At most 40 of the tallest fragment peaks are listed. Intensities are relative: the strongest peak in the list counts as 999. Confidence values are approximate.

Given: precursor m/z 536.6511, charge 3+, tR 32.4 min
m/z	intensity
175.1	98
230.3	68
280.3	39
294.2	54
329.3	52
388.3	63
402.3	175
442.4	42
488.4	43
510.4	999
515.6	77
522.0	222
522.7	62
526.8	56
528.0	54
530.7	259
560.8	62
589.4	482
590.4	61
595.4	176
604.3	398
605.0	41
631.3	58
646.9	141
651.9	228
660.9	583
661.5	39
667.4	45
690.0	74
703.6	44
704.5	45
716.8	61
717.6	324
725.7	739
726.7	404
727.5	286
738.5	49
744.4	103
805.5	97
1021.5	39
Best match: (+229.16)-K(+229.16)SETDTSLIR
Match confidence: 99%
Alternative assignments: none
Chemical formula: C63[13C]8H124N16[15N]2O23; Calculated monoisotopic mass: 1606.9296 Da; Intensity explained: 59%; Cleavages seen: 8 of 9; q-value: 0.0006; Protein match: T-complex protein 1 subunit zeta (CCT6A, P40227); Location: 199-208; Protein's organism: Homo sapiens; Specificity: one end was not made by the enzyme; Order not shown by the fragments: S2-E3
Fragment annotation:
y_1: 175.1
y_4: 488.4
y_5: 589.4
y_6: 704.5
y_7: 805.5
y_9: 1021.5
b_1^2: 294.2
b_3^2: 402.3
b_5^2: 510.4
b_6^2: 560.8
b_7^2: 604.3
b_8^2: 660.9
b_9^2: 717.6
b_7-H2O^2: 595.4
b_8-H2O^2: 651.9
p-H2O^3: 530.7
y_5 M+1: 590.4

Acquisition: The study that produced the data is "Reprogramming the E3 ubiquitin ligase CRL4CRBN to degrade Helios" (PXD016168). The sample was obtained from Homo sapiens. Sample details: run type: fraction series; strain: Jurkat; material: cells; health: T-cell acute lymphoblastic leukemia cell line; time: 4 hours; tmt channels: vehicle (DMSO) x3, ALV1 1 µM, ALV2 1 µM; fraction: 8. Cleaved with trypsin. Precursors were fragmented using CID; instrument: Orbitrap Fusion Lumos. MS2 resolution: low (0.5 m/z tolerance).